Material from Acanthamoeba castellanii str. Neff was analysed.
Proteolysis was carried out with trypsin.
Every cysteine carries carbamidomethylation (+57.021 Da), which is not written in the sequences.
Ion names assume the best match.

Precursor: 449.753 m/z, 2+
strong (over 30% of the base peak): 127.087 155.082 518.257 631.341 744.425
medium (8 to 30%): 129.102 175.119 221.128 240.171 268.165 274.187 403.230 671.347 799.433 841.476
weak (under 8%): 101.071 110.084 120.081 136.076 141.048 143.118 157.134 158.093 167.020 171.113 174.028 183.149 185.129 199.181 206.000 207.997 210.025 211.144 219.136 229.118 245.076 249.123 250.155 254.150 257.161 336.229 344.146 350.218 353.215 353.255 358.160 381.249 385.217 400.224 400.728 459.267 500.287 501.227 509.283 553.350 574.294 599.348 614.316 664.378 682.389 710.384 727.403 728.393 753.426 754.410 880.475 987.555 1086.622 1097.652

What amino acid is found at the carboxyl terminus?
Arginine, i.e. R.

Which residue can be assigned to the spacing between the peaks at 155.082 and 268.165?
With a residue mass of 113.084, leucine or isoleucine (L/I) matches the gap of 113.083.

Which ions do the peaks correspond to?
175.119: y1+ +R, 274.187: y2+ +V, 403.230: y3+ +E, 518.257: y4+ +D, 631.341: y5+ +L, 744.425: y6+ +L, 841.476: y7+ +P, 155.082: b2+ +GP, 268.165: b3+ +L, 381.249: b4+ +L, 158.093: y1-NH3+, 257.161: y2-NH3+, 385.217: y3-H2O+, 501.227: y4-NH3+, 614.316: y5-NH3+, 727.403: y6-NH3+, 250.155: b3-H2O+, 127.087: a2+, 240.171: a3+, 353.255: a4+, 183.149: int. PL-CO, 211.144: int. PL, 229.118: int. LD, 245.076: int. DE, 344.146: int. DEV, 358.160: int. LDE

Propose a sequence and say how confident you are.
GPLLDEVR
Estimated confidence: confident, 99%

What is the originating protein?
WH2 motif domain containing protein (ACA1_127630, L8GE17), residues 281 to 288.

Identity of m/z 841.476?
Ion: y7+. m/z: 841.476. Corresponds to the last 7 residues (PLLDEVR), charge 1+.

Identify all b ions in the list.
b2, b3 and b4.

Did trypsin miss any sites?
No.